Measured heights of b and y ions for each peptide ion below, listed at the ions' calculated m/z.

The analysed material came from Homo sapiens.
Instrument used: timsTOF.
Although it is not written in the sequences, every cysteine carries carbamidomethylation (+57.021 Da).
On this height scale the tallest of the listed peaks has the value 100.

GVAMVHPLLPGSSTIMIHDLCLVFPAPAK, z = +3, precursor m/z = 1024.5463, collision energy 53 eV
315.203	68	y3
386.240	100	y4
458.243	47	b5
483.293	58	y5
580.318	66	b12++
595.302	38	b6
630.361	78	y6
806.423	68	y14++
842.513	50	y8
913.489	42	y16++
918.523	28	b9
921.492	62	b18++
1002.544	70	y9
1077.558	72	y20++
1115.563	42	b21++
1115.628	53	y10
1230.655	39	y11
1367.714	29	y12

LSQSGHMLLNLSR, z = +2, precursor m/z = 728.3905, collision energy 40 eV
416.214	39	b4
473.235	100	b5
489.278	67	y4
602.362	67	y5
610.294	33	b6
715.446	55	y6
741.335	44	b7
846.487	41	y7
854.419	50	b8
967.503	19	b9
983.545	26	y8
1040.567	89	y9
1081.546	19	b10
1127.599	35	y10
1194.630	19	b11
1255.658	41	y11

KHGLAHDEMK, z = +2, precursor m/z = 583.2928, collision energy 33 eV
266.161	61	b2
278.153	56	y2
407.196	62	y3
436.267	51	b4
507.304	29	b5
522.223	52	y4
644.363	61	b6
659.282	30	y5
730.319	69	y6
759.390	80	b7
843.403	8	y7
888.432	8	b8
900.424	100	y8
1037.483	34	y9

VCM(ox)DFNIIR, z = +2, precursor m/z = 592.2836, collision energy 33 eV
260.106	55	b2
401.287	71	y3
515.330	78	y4
662.398	47	y5
777.425	45	y6
924.461	100	y7
1084.491	55	y8

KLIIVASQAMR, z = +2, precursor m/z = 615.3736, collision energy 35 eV
355.270	58	b3
468.354	50	b4
505.255	14	y4
567.423	47	b5
592.287	60	y5
638.460	47	b6
663.324	63	y6
762.393	100	y7
875.477	47	y8
988.561	19	y9
1101.645	41	y10

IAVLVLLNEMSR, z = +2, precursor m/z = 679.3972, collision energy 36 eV
284.197	28	b3
397.281	33	b4
496.349	29	b5
522.234	63	y4
609.433	54	b6
636.277	47	y5
722.517	36	b7
749.361	72	y6
862.445	100	y7
961.514	24	y8
1074.598	39	y9

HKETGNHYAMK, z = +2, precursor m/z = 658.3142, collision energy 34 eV
349.190	100	y3
512.254	14	y4
804.375	76	b7
921.425	55	y8
967.438	68	b8
1178.562	27	y10

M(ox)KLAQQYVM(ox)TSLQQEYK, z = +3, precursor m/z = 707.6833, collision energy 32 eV
276.138	58	b2
389.222	34	b3
563.275	52	b9++
567.277	35	y4
572.271	6	y9++
657.315	67	b11++
767.366	100	y12++
808.420	19	y6
866.914	52	y14++
879.439	89	b7
923.456	50	y15++
987.504	62	y16++

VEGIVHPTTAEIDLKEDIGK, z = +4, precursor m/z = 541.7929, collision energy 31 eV
317.218	8	y3
345.195	100	y6++
399.224	36	b4
401.737	18	y7++
417.229	70	b8++
432.245	30	y4
561.288	43	y5
635.351	95	b6
666.356	69	y12++
689.383	54	y6
765.406	94	y14++
802.467	70	y7
833.452	58	b8
833.936	67	y15++
917.494	65	y8
934.499	53	b9
1030.578	38	y9
1134.579	28	b11
1159.620	11	y10
1247.663	60	b12
1529.806	26	y14

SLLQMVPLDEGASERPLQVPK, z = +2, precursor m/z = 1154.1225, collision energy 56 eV
442.266	27	b4
573.307	28	b5
672.375	100	b6
997.539	44	b9
1053.605	11	y9
1181.664	41	y11
1183.603	12	b11
1310.706	5	y12
1538.817	15	y14
1635.870	35	y15

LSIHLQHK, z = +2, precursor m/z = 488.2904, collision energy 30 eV
284.172	65	y2
412.230	56	y3
451.266	49	b4
525.314	98	y4
564.350	50	b5
662.373	100	y5
692.409	26	b6
775.457	16	y6
829.468	63	b7
862.489	47	y7